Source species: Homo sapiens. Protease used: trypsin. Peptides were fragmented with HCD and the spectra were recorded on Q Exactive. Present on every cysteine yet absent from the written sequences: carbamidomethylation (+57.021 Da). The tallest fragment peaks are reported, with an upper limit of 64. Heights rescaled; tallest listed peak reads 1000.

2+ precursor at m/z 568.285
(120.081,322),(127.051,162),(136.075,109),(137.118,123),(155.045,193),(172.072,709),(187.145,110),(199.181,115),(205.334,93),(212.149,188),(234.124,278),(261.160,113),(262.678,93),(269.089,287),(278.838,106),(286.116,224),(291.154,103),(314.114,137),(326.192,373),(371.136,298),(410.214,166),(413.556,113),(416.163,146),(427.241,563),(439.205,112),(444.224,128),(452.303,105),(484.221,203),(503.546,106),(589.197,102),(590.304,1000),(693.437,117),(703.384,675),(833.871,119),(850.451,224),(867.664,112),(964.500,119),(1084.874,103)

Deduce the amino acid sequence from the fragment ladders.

The neutral mass calculated from the precursor m/z 568.285 and charge 2+ is 1134.555 Da.

From a start of water plus a proton (19.018), the y ions read from the C-terminal end:
y? 212.149: +193.131 = an unread stretch
y? 326.192: +114.043 = N
y? 427.241: +101.049 = T
y? 590.304: +163.063 = Y
y? 703.384: +113.080 = L/I
y? 850.451: +147.067 = F
y? 964.500: +114.049 = N
Step from the last y ion to MH+: 171.06 = a gap consistent with G + N

Beginning at a proton (1.007), read the b ions from the N-terminus:
b2 172.072: +171.065 = a gap consistent with G + N
b3 286.116: +114.044 = N

From these steps alone: {171.065}NFLYTN{193.131}. Any L could be I.

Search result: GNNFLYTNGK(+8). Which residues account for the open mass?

Gap 171.065 -> GN (171.064)
Gap 193.131 -> GK(+8) (193.131)
The whole peptide comes to 1134.555 Da, against 1134.555 measured.

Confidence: very high, 99%
Ions assigned:
immonium F 120.081
immonium Y 136.075
y(1)-H2O 137.118
b(2)-NH3 155.045
b(2) 172.072
y(2) 212.149
internal FL 261.160
b(3)-NH3 269.089
b(3) 286.116
y(3) 326.192
y(4)-NH3 410.214
y(4) 427.241
y(5) 590.304
y(6) 703.384
y(7) 850.451
y(8) 964.500